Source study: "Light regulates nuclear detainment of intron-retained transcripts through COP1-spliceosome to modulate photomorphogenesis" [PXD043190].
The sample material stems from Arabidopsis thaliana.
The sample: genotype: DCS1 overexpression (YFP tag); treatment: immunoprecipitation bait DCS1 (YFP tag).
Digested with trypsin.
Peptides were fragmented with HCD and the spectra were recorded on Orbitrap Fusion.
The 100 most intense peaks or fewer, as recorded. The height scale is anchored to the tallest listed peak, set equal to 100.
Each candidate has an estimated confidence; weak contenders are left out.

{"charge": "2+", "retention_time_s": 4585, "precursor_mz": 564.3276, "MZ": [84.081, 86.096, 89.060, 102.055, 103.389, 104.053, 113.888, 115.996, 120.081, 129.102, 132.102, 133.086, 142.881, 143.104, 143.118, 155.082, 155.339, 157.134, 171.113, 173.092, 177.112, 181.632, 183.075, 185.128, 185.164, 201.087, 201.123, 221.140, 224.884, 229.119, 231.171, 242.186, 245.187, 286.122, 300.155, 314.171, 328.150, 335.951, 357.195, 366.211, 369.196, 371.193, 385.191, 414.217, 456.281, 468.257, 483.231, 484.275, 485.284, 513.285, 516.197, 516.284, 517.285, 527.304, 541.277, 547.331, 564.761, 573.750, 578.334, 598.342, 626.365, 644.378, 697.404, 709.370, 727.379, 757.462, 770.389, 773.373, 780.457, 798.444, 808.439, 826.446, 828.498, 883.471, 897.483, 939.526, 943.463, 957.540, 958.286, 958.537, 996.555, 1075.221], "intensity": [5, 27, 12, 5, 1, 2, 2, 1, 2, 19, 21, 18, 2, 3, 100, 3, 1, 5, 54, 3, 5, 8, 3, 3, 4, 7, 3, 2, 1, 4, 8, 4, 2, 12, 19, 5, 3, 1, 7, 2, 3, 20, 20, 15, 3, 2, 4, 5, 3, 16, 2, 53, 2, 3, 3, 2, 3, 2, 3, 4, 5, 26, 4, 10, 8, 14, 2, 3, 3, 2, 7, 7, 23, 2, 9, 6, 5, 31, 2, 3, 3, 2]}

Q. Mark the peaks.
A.
  132.102 y1
  231.171 y2
  516.284 y5
  644.378 y6
  757.462 y7
  828.498 y8
  957.540 y9
  171.113 b2
  300.155 b3
  371.193 b4
  484.275 b5
  897.483 b9
  996.555 b10
  939.526 y9-H2O
  143.118 a2
  456.281 a5
  155.082 int PG
  157.134 int AI-CO
  173.092 int EA-CO
  183.075 int EA-H2O
  185.128 int AI
  201.087 int EA
  201.123 int VE-CO
  229.119 int VE
  242.186 int IK
  286.122 int PGM
  314.171 int EAI
  385.191 int PGMV
  414.217 int KPGM
  84.081 Imm-K-NH3
  86.096 Imm-L/I
  102.055 Imm-E
  104.053 Imm-M
  517.285 y5 M+1
  958.537 y9 M+1

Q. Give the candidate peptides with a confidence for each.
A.
1. AVEAIKPGMVL: secure, 99%